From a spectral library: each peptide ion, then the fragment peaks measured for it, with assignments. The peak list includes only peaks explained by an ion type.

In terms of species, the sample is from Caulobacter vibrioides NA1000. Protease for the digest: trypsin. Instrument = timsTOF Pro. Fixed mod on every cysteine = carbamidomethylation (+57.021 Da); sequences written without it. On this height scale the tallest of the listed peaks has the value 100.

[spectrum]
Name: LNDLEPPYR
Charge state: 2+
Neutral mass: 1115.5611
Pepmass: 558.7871
Mass      intensity annotation
=============================
211.105   3         b2-NH3
228.133   4         b2
325.147   3         b3-H2O
358.158   4         internal DLE
435.234   3         y3
472.201   4         internal NDLE
515.267   8         y4-NH3
532.286   100       y4
549.779   5         precursor-H2O++
550.281   6         precursor-NH3++
567.278   3         b5-H2O
585.291   4         b5
643.309   7         y5-H2O
661.331   48        y5
774.414   12        y6
889.445   20        y7
1003.488  16        y8
How sure: high